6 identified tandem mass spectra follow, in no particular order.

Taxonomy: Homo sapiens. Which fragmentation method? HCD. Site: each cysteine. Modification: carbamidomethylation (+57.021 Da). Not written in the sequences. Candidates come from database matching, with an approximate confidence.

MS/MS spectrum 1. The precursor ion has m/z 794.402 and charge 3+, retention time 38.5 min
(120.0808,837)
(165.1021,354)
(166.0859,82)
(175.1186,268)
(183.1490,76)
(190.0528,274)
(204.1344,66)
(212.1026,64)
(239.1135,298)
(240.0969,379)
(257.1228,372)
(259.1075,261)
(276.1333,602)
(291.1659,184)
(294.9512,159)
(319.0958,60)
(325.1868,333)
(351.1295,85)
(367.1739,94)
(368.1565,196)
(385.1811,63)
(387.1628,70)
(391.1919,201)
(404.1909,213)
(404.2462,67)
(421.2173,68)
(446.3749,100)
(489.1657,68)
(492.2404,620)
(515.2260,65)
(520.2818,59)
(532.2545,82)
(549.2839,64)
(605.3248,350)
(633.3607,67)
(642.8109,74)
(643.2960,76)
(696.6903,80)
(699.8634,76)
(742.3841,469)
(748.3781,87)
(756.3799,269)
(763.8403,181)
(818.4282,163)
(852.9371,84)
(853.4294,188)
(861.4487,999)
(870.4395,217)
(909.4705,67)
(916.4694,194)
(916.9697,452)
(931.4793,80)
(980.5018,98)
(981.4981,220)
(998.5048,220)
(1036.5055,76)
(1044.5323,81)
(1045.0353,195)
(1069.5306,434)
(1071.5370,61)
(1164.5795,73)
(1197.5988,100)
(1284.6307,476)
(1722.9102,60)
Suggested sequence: FQQQQPLNLSQAQQHITTDR, 99%
Calculated mass: 2380.1884 Da
Share of listed intensity explained: 68%
Organism: Homo sapiens
Precursor neutral mass: 2380.184 Da
Interpreted peaks:
861.45: y15++
120.08: imm F
492.24: y4
276.13: b2
1284.63: y11
742.38: y6
916.97: y16-NH3++
1069.53: y9
257.12: QQ internal
605.32: y5
325.19: PLN internal
756.38: y13++
175.12: y1
259.11: b2-NH3
998.50: y8
870.44: b7
404.19: b3
391.19: y3
1045.04: y18-NH3++
916.47: y16-H2O++
853.43: b7-NH3
1197.60: y10
980.50: y8-H2O
852.94: y15-NH3++
532.25: b4
1044.53: y18-H2O++
642.81: y11++
387.16: b3-NH3
515.23: b4-NH3
385.18: QQQ internal

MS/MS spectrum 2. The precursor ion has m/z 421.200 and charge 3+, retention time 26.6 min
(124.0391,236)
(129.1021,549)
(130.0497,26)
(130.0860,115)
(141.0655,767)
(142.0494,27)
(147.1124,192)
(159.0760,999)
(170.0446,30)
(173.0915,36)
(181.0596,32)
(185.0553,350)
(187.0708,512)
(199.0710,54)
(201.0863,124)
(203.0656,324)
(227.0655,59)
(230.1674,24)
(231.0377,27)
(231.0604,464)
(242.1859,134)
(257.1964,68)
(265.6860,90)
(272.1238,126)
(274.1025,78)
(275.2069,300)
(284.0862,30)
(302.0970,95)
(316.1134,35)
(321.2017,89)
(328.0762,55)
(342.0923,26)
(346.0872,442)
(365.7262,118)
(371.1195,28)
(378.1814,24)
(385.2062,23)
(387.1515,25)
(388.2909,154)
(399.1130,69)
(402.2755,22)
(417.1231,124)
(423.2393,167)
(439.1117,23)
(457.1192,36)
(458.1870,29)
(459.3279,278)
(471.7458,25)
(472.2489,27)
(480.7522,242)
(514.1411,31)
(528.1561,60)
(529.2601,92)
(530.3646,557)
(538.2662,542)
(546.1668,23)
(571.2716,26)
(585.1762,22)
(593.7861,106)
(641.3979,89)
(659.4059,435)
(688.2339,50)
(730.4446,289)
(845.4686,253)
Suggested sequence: GEDDDAEAALKK, 99%
Calculated mass: 1260.5834 Da
Share of listed intensity explained: 81%
Organism: Homo sapiens
Precursor neutral mass: 1260.578 Da
Interpreted peaks:
159.08: a2
530.36: y5
129.10: y1-H2O
538.27: y10++
187.07: b2
231.06: DD internal
346.09: DDD internal
659.41: y6
203.07: DD-CO internal
275.21: y2
730.44: y7
459.33: y4
845.47: y8
480.75: y9++
147.11: y1
423.24: y8++
388.29: y3
242.19: LK internal
272.12: AEA internal
201.09: AE internal
417.12: b4
365.73: y7++
130.09: y1-NH3
593.79: y11-H2O++
302.10: b3
529.26: y10-H2O++
265.69: y5++
641.40: y6-H2O
321.20: y6-H2O++
274.10: a3
399.11: b4-H2O
257.20: y2-H2O
173.09: AE-CO internal
316.11: DAE internal
514.14: b5-H2O
284.09: b3-H2O
472.25: y9-H2O++ iso1
387.15: DAEA internal
471.75: y9-H2O++
230.17: y4++
385.21: EAAL internal
585.18: b6-H2O

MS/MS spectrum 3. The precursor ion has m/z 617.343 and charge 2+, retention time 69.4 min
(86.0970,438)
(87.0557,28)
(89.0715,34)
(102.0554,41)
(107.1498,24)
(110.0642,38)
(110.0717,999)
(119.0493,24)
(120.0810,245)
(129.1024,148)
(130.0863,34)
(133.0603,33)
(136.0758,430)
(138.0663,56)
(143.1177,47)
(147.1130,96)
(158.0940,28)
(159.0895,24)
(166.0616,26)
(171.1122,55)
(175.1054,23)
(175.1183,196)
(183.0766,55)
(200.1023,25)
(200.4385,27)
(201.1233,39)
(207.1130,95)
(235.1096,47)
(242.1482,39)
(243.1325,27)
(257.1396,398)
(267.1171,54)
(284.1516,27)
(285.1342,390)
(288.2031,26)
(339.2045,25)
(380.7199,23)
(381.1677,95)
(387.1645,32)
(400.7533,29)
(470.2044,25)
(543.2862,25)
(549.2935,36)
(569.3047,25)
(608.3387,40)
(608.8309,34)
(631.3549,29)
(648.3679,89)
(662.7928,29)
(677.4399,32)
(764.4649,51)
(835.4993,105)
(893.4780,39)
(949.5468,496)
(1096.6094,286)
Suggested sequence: HFNASLYLLR, 99%
Calculated mass: 1232.6666 Da
Share of listed intensity explained: 74%
Organism: Homo sapiens
Precursor neutral mass: 1232.671 Da
Interpreted peaks:
110.07: imm H
949.55: y8
86.10: imm L/I
136.08: imm Y
257.14: a2
285.13: b2
1096.61: y9
120.08: imm F
175.12: y1
835.50: y7
381.17: b3-H2O
764.46: y6
608.34: precursor-H2O++
201.12: SL internal
608.83: precursor-NH3++
677.44: y5
87.06: imm N
158.09: y1-NH3
288.20: y2

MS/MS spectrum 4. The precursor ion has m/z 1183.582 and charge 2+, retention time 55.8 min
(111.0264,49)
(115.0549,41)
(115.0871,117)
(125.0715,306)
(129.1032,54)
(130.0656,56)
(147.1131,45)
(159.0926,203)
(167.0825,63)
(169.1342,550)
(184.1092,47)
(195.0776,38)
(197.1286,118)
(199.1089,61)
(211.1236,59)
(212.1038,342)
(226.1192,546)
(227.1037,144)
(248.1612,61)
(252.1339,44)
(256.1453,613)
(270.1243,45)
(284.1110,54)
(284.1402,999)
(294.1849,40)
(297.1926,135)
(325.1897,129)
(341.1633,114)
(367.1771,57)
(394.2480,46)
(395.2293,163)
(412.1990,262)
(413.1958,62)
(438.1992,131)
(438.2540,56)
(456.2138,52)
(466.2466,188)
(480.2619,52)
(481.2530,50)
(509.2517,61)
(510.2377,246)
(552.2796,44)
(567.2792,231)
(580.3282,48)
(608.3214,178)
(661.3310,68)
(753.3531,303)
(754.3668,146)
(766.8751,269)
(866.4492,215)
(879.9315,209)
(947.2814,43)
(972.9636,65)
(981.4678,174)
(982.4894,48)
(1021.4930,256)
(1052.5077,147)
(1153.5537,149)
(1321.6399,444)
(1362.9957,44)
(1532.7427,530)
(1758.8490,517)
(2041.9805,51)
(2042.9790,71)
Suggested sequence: GAPVPWPQ(deam)PNPATADIWGDFTK, 99%
Calculated mass: 2365.1379 Da
Share of listed intensity explained: 81%
Organism: Homo sapiens
Precursor neutral mass: 2365.149 Da
Interpreted peaks:
284.14: PW internal
256.15: PW-CO internal
169.13: PV-CO internal
226.12: b3
1532.74: y14
1758.85: y16
1321.64: y12
212.10: PN internal
753.35: y6
766.88: y14++
1021.49: y18++
510.24: PWPQ(deam) internal
567.28: y5
866.45: y7
879.93: y16++
159.09: imm W
608.32: b6
981.47: y8
395.23: y3
1153.55: y10
1052.51: y9
227.10: PQ(deam) internal
297.19: a4
438.20: PQ(deam)PN internal
325.19: b4
197.13: PV internal
2042.98: y18 iso1
661.33: y12++
972.96: y17++
199.11: PQ(deam)-CO internal
248.16: y2
129.10: y1-H2O
456.21: PATAD internal
480.26: PVPW internal
2041.98: y18
580.33: a6
184.11: PN-CO internal
147.11: y1
552.28: PNPATA internal
294.18: PVP internal

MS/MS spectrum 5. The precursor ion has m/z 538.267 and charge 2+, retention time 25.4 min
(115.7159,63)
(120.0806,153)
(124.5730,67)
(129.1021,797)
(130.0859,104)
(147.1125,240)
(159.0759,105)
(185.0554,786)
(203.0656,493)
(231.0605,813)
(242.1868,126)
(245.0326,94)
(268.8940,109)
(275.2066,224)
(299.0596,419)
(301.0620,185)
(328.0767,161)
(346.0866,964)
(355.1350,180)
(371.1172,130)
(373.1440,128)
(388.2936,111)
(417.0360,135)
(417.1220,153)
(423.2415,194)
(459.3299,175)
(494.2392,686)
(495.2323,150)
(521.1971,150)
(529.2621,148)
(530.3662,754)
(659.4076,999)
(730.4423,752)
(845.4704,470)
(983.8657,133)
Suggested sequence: DDDAEAALKK, 99%
Calculated mass: 1074.5193 Da
Share of listed intensity explained: 68%
Organism: Homo sapiens
Precursor neutral mass: 1074.519 Da
Interpreted peaks:
659.41: y6
346.09: b3
231.06: b2
129.10: y1-H2O
530.37: y5
730.44: y7
203.07: a2
845.47: y8
147.11: y1
275.21: y2
423.24: y8++
459.33: y4
328.08: b3-H2O
417.12: b4
529.26: precursor-H2O++
242.19: LK internal
388.29: y3
130.09: y1-NH3

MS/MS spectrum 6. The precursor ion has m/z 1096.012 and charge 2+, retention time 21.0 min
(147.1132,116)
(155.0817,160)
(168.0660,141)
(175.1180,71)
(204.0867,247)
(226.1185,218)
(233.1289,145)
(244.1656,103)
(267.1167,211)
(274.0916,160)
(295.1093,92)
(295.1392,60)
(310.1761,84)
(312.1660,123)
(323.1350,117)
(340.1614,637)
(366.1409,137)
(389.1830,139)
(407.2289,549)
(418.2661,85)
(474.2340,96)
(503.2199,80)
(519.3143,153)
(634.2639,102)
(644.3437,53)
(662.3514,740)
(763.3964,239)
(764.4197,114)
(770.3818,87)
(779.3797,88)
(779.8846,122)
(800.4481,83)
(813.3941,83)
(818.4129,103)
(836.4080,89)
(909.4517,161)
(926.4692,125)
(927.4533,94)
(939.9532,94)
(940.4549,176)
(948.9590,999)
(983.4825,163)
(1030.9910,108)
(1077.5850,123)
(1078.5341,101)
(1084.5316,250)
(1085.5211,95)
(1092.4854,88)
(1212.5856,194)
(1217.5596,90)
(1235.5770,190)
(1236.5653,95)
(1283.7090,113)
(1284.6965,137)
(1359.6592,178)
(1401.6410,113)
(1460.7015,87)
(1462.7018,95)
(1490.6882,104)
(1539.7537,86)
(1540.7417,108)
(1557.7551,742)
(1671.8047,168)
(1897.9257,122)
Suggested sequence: MYPGANPTFQTGYTPGTPYK, 99%
Calculated mass: 2190.0092 Da
Share of listed intensity explained: 65%
Organism: Homo sapiens
Precursor neutral mass: 2190.009 Da
Interpreted peaks:
948.96: y18++
1557.76: y14
662.35: y6
340.16: PGAN internal
407.23: y3
1084.53: y10
763.40: y7
226.12: PGA internal
267.12: a2
1212.59: y11
1359.66: y12
940.45: y18-NH3++
1671.80: y15
983.48: y9
155.08: PG internal
389.18: YPGA internal
926.47: y8
779.88: y14++ iso1
147.11: y1
1540.74: y14-NH3
634.26: b6
474.23: PTFQ internal
939.95: y18-H2O++
295.11: b2
836.41: y15++
779.38: y14++
1460.70: y13
770.38: y14-H2O++
1539.75: y14-H2O
310.18: y2
644.34: y6-H2O